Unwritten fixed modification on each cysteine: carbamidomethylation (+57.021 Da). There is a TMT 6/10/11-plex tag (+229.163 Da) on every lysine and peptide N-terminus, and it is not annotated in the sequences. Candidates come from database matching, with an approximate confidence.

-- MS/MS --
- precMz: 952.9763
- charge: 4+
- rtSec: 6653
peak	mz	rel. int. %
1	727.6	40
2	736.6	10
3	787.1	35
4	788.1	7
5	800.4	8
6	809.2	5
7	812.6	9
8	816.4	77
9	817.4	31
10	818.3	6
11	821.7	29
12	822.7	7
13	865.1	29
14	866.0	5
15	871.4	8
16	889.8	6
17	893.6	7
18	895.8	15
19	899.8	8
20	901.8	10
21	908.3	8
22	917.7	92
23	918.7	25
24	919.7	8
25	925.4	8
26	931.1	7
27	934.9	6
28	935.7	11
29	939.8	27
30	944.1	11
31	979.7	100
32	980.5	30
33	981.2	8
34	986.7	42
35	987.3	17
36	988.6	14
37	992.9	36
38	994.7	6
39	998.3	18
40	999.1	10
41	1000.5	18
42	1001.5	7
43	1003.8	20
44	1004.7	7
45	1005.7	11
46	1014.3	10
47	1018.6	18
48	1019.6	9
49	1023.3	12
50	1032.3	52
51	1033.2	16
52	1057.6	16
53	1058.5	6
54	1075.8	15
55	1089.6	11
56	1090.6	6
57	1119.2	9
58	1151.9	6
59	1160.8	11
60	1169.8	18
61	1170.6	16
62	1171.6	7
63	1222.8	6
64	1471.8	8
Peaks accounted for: y8 (816.4), y10 +TT (1018.6), y11 +A (1089.6), y21^2 (1003.8), y22^2 +G (1032.3), y23^2 +S (1075.8), y24^2 +S (1119.2), y25^2 +T (1169.8), b5 (800.4), b6 +A (871.4), b8 +GE (1057.6), b12 (1471.8), b13^2 +T (787.1), b18^2 (988.6), y10-18 (1000.5), b18-18^2 (979.7), y19^2 or y9 (917.7), y12 or y25-18^2 (1160.8), y8 M+1 (817.4), y10 M+1 (1019.6), b8 M+1 (1058.5), y11 M+1 (1090.6)
Best match: EINDVAGEIDSVTSSGTAPSTTVSTAATTPGSAIDTR (confidence 0.90)
Theoretical neutral mass: 3807.8701 Da
Intensity explained: 51%
Bonds covered: 12 of 36
From protein: Centrosomal protein of 170 kDa (CEP170, Q5SW79)
Protein positions: 1315-1351
Taxon: Homo sapiens
Order taken from the database: E1-V5, G7-E8, I9-V12, T17-A18, P19-A26, P30-R37

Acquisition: Sample: Homo sapiens. Proteolysis: trypsin. Fragmentation was done with CID. Fragments were measured at unit resolution, so match them within 0.5 m/z.